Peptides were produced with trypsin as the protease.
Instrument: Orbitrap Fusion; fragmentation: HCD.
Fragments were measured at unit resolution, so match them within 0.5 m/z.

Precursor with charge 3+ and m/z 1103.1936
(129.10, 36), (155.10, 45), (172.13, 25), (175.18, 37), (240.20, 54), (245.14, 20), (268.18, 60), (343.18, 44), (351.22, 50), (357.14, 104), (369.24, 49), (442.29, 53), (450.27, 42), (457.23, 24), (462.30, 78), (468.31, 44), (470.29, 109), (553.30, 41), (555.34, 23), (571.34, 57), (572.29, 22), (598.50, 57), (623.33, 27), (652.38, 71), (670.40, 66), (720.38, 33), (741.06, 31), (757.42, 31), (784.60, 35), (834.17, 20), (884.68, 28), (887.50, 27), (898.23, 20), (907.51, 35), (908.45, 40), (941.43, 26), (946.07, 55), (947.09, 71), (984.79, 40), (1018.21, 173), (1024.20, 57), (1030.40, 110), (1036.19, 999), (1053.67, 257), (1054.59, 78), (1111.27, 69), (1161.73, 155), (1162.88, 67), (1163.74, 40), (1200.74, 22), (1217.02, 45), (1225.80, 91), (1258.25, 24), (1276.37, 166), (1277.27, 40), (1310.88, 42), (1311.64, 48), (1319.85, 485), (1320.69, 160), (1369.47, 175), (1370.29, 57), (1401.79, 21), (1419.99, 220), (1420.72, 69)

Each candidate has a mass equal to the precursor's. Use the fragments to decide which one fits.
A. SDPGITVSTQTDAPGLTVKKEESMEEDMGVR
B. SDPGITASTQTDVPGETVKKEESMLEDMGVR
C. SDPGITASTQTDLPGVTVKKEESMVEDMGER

Which one? A, SDPGITVSTQTDAPGLTVKKEESMEEDMGVR. Ion matches (b and y): 23 for A, 10 for B and 12 for C.

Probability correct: 99%
Labelled peaks: [(462.30, "y4"), (1311.64, "y11"), (720.38, "y12^2"), (784.60, "y13^2"), (884.68, "y15^2"), (1018.21, "y18^2"), (1053.67, "y19^2"), (1111.27, "y20^2"), (1161.73, "y21^2"), (1225.80, "y22^2"), (1276.37, "y23^2"), (1319.85, "y24^2"), (1369.47, "y25^2"), (1419.99, "y26^2"), (1036.19, "y29^3"), (357.14, "b4"), (470.29, "b5"), (571.34, "b6"), (670.40, "b7"), (757.42, "b8"), (553.30, "b6-H2O"), (652.38, "b7-H2O"), (442.29, "a5"), (572.29, "b6 iso1")]